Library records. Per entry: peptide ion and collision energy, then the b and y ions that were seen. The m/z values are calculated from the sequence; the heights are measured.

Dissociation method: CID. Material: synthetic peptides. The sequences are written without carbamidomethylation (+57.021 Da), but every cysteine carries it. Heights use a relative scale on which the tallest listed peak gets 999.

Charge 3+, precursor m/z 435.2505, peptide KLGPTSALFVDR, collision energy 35
[175.119,19] y1; [195.111,17] y3++; [198.634,1] b4++; [242.186,15] b2; [249.158,4] b5++; [268.645,400] y4++
[290.146,144] y2; [292.674,1] b6++; [299.208,11] b3; [325.187,209] y5++; [328.192,107] b7++; [360.706,36] y6++
[384.734,738] b8++; [389.214,561] y3; [396.261,3] b4; [404.222,24] y7++; [454.745,1] y8++; [458.269,467] b9++
[497.308,18] b5; [503.272,2] y9++; [507.803,121] b10++; [531.783,14] y10++; [536.283,999] y4; [565.316,20] b11++
[584.340,35] b6; [588.325,12] y11++; [649.367,132] y5; [655.377,270] b7; [720.404,6] y6; [768.461,188] b8
[807.436,3] y7; [915.530,15] b9

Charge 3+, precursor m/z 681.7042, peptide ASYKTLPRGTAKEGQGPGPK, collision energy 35
[228.134,1] y5++; [244.166,12] y2; [276.145,6] b5++; [292.164,42] y6++; [301.187,4] y3; [322.140,3] b3
[381.213,3] b7++; [385.196,3] y8++; [398.240,26] y4; [449.243,10] y9++; [450.235,16] b4; [455.261,35] y5
[459.264,8] b8++; [484.762,7] y10++; [487.775,4] b9++; [535.285,5] y11++; [538.298,5] b10++; [551.282,22] b5
[563.796,12] y12++; [573.817,4] b11++; [583.320,12] y6; [637.864,26] b12++; [640.341,78] y7; [664.366,104] b6
[690.373,77] y14++; [702.386,19] b13++; [730.896,7] b14++; [746.915,133] y15++; [761.419,22] b7; [769.384,60] y8
[794.926,16] b15++; [797.439,999] y16++; [823.436,22] b16++; [861.487,264] y17++; [871.963,3] b17++; [897.479,16] y9
[900.474,34] b18++; [917.520,3] b8; [943.018,84] y18++; [949.000,19] b19++; [968.516,8] y10; [974.542,2] b9
[986.534,9] y19++; [1069.564,4] y11; [1075.589,2] b10; [1126.585,15] y12; [1146.627,5] b11; [1274.722,1] b12
[1282.686,1] y13; [1379.739,2] y14; [1403.764,1] b13; [1460.786,1] b14

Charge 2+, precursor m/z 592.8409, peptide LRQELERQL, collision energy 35
[260.160,9] y2; [264.150,4] b4++; [270.192,41] b2; [273.156,1] y4++; [329.698,6] y5++; [385.214,4] b6++
[394.219,5] y6++; [398.251,25] b3; [416.262,130] y3; [458.248,9] y7++; [463.264,252] b7++; [527.294,225] b4
[536.299,999] y8++; [545.304,73] y4; [640.378,52] b5; [658.388,132] y5; [769.420,179] b6; [787.431,48] y6
[915.489,101] y7; [925.521,14] b7; [1053.580,1] b8

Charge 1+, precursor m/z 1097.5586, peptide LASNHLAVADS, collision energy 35
[386.203,2] b4; [391.182,1] y4; [462.219,3] y5; [523.262,127] b5; [575.304,10] y6; [636.346,335] b6
[707.383,379] b7; [712.362,55] y7; [806.452,999] b8; [826.405,27] y8; [877.489,599] b9; [913.437,69] y9
[984.474,12] y10; [992.516,879] b10

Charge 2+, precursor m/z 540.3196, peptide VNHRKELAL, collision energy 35
[203.139,36] y2; [214.119,26] b2; [316.223,22] y3; [318.190,14] b5++; [351.178,41] b3; [365.235,24] y6++
[382.712,46] b6++; [433.764,249] y7++; [439.254,385] b7++; [445.266,12] y4; [474.772,999] b8++; [490.785,172] y8++
[507.279,49] b4; [573.361,37] y5; [635.374,79] b5; [729.462,70] y6; [764.416,89] b6; [866.521,72] y7
[877.500,35] b7; [948.537,11] b8; [980.564,4] y8

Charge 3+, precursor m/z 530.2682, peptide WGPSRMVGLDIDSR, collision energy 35
[175.119,20] y1; [189.093,4] y3++; [244.108,98] b2; [262.151,594] y2; [292.651,7] b5++; [303.148,19] y5++
[341.161,10] b3; [358.171,31] b6++; [359.690,34] y6++; [377.178,159] y3; [388.201,44] y7++; [407.705,167] b7++
[428.193,40] b4; [436.216,33] b8++; [437.735,18] y8++; [490.262,186] y4; [492.758,159] b9++; [503.255,42] y9++
[550.271,201] b10++; [581.306,28] y10++; [584.294,35] b5; [605.289,352] y5; [624.822,34] y11++; [664.327,522] b12++
[673.348,999] y12++; [701.859,573] y13++; [707.843,14] b13++; [715.334,30] b6; [718.373,64] y6; [775.394,292] y7
[814.403,54] b7; [871.424,21] b8; [874.463,27] y8; [984.508,18] b9; [1005.503,6] y9; [1099.535,8] b10

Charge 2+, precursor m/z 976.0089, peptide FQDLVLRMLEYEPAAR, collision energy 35
[276.134,1] b2; [317.193,6] y3; [391.161,34] b3; [414.246,348] y4; [502.273,5] b8++; [504.245,18] b4
[540.263,8] y9++; [543.289,19] y5; [603.314,14] b5; [618.314,23] y10++; [623.337,8] b10++; [674.856,21] y11++
[706.352,611] y6; [716.398,20] b6; [724.390,35] y12++; [769.390,40] b12++; [780.932,999] y13++; [835.394,62] y7
[838.445,125] y14++; [853.435,30] b14++; [872.499,63] b7; [888.953,14] b15++; [902.475,105] y15++; [948.479,232] y8
[1003.539,26] b8; [1079.519,130] y9; [1116.623,52] b9; [1235.620,7] y10; [1245.666,285] b10; [1348.704,8] y11
[1408.729,55] b11; [1447.773,2] y12; [1537.772,406] b12; [1560.857,1] y13; [1634.825,5] b13; [1675.884,3] y14
[1705.862,15] b14; [1776.899,68] b15

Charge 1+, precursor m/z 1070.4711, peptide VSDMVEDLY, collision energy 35
[302.135,2] b3; [410.192,2] y3; [433.175,43] b4; [532.244,63] b5; [539.235,19] y4; [638.303,15] y5
[661.286,86] b6; [769.344,9] y6; [776.313,175] b7; [884.371,7] y7; [889.397,999] b8; [971.403,4] y8

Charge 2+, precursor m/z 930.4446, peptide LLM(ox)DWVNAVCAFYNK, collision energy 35
[261.156,5] y2; [374.211,44] b3; [424.219,268] y3; [451.215,6] y7++; [489.238,69] b4; [543.755,9] y9++
[571.287,286] y4; [593.290,12] y10++; [642.325,189] y5; [675.317,214] b5; [686.329,8] y11++; [743.843,5] y12++
[774.385,419] b6; [802.355,890] y6; [817.361,253] y13++; [873.903,28] y14++; [888.428,138] b7; [901.424,415] y7
[959.466,139] b8; [972.461,281] y8; [1058.534,345] b9; [1086.504,999] y9; [1185.572,460] y10; [1218.565,84] b10
[1289.602,143] b11; [1371.651,146] y11; [1436.670,221] b12; [1486.678,131] y12; [1599.733,103] b13; [1633.714,28] y13
[1713.776,51] b14

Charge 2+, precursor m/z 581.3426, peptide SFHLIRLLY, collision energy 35
[182.081,19] y1; [235.108,8] b2; [295.165,23] y2; [372.167,187] b3; [377.722,87] b6++; [395.763,1] y6++
[408.249,8] y3; [434.264,403] b7++; [464.292,999] y7++; [485.251,159] b4; [490.806,789] b8++; [537.827,20] y8++
[564.350,149] y4; [598.335,47] b5; [677.434,304] y5; [754.436,50] b6; [790.519,287] y6; [867.520,117] b7
[927.577,50] y7; [980.604,61] b8; [1074.646,1] y8